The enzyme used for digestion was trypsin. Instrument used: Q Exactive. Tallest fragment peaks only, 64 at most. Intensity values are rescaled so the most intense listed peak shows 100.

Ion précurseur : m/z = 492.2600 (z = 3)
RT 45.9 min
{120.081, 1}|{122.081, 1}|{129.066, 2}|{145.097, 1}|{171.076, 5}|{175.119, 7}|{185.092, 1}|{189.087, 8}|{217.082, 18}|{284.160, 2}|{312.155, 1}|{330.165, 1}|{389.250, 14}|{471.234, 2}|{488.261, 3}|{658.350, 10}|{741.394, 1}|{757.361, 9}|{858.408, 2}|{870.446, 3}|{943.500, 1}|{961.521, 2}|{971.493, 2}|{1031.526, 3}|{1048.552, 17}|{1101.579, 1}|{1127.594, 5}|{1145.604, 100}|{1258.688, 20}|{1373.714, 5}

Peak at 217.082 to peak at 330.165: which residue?
The distance between the peaks is 113.083, which fits the residue mass of leucine or isoleucine (L/I), 113.084.

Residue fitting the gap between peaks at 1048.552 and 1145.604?
The interval measures 97.052 and matches proline (P), residue mass 97.053.

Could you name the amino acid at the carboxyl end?
Arginine, i.e. R.

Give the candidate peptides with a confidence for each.
TDLPSFRPGDTLR - 99%

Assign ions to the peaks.
- 1145.604: y10+
- 1258.688: y11+
- 217.082: b2+
- 1048.552: y9+
- 389.250: y3+
- 658.350: y6+
- 189.087: a2+
- 175.119: y1+
- 1373.714: y12+
- 1127.594: y10-H2O+
- 1031.526: y9-NH3+
- 488.261: int. PSFR
- 961.521: y8+
- 971.493: b9+
- 943.500: y8-H2O+
- 330.165: b3+
- 312.155: b3-H2O+
- 120.081: imm. F
- 185.092: int. PS